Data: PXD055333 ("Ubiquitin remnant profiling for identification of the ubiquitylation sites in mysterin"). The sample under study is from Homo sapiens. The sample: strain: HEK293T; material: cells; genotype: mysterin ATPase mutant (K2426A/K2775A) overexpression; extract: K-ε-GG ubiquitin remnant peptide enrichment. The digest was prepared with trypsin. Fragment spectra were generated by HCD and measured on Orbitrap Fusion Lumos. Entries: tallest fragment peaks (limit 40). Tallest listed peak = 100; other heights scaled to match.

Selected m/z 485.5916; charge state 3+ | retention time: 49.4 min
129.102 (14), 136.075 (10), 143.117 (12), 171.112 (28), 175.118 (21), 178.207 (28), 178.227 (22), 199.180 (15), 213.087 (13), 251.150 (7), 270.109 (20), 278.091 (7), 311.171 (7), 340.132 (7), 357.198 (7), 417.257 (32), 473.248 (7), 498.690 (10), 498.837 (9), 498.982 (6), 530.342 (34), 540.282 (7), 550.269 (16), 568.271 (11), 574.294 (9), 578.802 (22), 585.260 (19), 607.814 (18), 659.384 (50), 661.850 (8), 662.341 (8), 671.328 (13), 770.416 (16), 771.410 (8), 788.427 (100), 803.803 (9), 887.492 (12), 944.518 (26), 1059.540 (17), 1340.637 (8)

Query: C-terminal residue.
Arginine, i.e. R.

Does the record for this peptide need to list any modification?
Modified: yes (a diglycine remnant of ubiquitin on K12).

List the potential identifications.
LGAGPDGVEEIK(+114.04)R (prob. 0.99)

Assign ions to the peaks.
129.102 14 ?
136.075 10 ?
143.117 12 a2
171.112 28 b2
175.118 21 y1
178.207 28 ?
178.227 22 ?
199.180 15 ?
213.087 13 internal PD
251.150 7 ?
270.109 20 internal GPD
278.091 7 ?
311.171 7 ?
340.132 7 ?
357.198 7 ?
417.257 32 y2
473.248 7 ?
498.690 10 ?
498.837 9 ?
498.982 6 ?
530.342 34 y3
540.282 7 ?
550.269 16 ?
568.271 11 b7
574.294 9 ?
578.802 22 y9++
585.260 19 ?
607.814 18 ?
659.384 50 y4
661.850 8 ?
662.341 8 y12-H2O++
671.328 13 ?
770.416 16 y5-H2O
771.410 8 ?
788.427 100 y5
803.803 9 ?
887.492 12 y6
944.518 26 y7
1059.540 17 y8
1340.637 8 ?

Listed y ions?
y1, y2, y3, y4, y5, y6, y7, y8 and y9.

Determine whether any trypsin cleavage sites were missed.
No missed sites.

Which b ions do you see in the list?
b2 and b7.